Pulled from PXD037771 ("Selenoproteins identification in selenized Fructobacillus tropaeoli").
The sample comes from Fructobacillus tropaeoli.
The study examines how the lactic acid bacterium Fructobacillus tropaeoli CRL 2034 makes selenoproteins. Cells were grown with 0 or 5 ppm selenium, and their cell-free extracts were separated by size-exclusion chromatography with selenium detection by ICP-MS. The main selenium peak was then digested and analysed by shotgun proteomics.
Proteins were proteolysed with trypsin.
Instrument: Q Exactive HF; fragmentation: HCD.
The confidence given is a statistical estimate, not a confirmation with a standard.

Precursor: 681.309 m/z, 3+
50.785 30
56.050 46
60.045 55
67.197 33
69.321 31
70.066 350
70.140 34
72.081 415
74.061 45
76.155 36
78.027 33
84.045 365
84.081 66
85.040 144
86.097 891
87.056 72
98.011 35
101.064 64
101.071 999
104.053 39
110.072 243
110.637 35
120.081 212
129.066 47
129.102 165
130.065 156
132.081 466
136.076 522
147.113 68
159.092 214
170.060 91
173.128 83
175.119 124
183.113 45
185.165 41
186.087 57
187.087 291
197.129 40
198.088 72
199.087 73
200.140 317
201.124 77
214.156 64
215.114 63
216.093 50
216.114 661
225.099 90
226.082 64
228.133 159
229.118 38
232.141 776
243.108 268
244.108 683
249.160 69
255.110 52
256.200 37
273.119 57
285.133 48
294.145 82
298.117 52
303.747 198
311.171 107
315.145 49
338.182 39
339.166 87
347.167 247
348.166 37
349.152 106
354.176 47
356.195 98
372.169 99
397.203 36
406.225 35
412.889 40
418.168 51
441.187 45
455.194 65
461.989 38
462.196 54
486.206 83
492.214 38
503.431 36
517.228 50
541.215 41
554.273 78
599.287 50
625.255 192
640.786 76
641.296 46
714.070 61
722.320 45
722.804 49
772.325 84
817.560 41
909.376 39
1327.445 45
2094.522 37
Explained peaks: 175.119 [y1]; 232.141 [y2]; 347.167 [y3]; 462.196 [y4]; 625.255 [y5]; 772.325 [y6]; 909.376 [y7]; 455.194 [y7++]; 640.786 [y11++]; 722.320 [y12++]; 244.108 [b2]; 372.169 [b3]; 486.206 [b4]; 599.287 [b5]; 215.114 [y2-NH3]; 216.114 [a2]; 186.087 [internal GQ]; 200.140 [internal NI-CO]; 228.133 [internal NI]; 243.108 [internal QN]; 255.110 [internal GQS-H2O]; 273.119 [internal GQS]; 285.133 [internal HF]; 315.145 [internal WQ]; 349.152 [internal YGQ]; 356.195 [internal QNI]; 60.045 [imm S]; 72.081 [imm V]; 84.045 [imm Q-NH3]; 86.097 [imm L/I]; 87.056 [imm N]; 101.071 [imm Q]; 110.072 [imm H]; 120.081 [imm F]; 136.076 [imm Y]; 159.092 [imm W]
Top candidate: GWQNIYGQSVHFYDDGR (0.99)
Elemental formula: C92H124N26O28
Neutral mass: 2040.905 Da